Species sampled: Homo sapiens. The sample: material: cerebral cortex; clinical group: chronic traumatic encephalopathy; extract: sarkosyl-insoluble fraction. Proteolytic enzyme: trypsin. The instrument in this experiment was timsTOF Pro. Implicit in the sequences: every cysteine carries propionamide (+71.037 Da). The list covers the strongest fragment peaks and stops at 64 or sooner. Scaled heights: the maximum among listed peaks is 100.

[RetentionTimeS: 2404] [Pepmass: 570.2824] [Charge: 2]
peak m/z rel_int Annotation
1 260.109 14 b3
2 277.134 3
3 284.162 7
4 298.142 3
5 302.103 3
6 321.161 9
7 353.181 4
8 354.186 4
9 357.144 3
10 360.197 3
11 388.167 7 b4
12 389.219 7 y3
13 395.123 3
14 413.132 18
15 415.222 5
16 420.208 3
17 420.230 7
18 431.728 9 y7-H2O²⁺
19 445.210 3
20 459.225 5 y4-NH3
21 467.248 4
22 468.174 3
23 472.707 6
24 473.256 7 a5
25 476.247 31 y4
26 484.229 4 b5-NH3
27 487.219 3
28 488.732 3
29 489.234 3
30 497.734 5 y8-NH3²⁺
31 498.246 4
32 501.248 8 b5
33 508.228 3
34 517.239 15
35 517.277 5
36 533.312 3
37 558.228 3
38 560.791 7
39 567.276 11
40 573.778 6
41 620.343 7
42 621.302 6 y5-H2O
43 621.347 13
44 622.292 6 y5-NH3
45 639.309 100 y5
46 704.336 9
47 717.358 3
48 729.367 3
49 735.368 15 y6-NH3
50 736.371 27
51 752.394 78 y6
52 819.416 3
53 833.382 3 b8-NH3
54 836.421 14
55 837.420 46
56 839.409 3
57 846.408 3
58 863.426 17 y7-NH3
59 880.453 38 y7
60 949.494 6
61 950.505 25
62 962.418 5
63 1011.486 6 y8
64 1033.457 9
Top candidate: GAMQLYSVDR [near certain, 99%]
PTMs: none
Molecular formula: C48H78N14O16S
Calculated monoisotopic mass: 1138.5441 Da
Share of listed intensity explained: 53%
Backbone bonds with an ion: 6 of 9
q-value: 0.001
Termini: one end was not made by the enzyme
Order not fixed by the main ion series: G1-A2, V8-R10